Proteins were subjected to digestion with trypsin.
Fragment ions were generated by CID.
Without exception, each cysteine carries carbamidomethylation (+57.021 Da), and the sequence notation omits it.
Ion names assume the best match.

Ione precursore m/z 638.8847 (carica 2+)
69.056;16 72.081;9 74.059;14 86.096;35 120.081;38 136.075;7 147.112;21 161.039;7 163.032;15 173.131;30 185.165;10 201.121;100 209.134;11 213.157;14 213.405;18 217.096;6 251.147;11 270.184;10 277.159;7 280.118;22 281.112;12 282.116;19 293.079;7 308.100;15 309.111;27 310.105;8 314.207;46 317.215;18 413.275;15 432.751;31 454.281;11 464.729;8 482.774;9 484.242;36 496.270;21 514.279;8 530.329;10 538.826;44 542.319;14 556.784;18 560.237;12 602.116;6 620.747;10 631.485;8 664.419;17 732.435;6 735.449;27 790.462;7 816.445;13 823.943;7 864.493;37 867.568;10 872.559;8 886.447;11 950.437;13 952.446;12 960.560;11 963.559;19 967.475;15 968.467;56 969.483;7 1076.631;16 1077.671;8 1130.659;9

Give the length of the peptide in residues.
The peptide is 12 residues long.

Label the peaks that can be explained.
immonium V = 72.08, a1 = 74.06, immonium L/I = 86.10, y1 = 147.11, a2 = 173.13, internal VI-CO = 185.17, b2 = 201.12, internal VI = 213.16, b3 = 314.21, y3 = 317.22, b4 = 413.28, y8++ = 432.75, y4 = 454.28, y10++ = 538.83, b5 = 542.32, y6 = 664.42, y7 = 735.45, y8 = 864.49, b9 = 960.56, y9 = 963.56, y10 = 1076.63, b11 = 1130.66

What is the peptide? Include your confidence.
TVIVEAPIHGLK (99%)

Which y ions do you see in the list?
y1, y3, y4, y6, y7, y8, y9 and y10.

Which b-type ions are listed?
b2, b3, b4, b5, b9 and b11.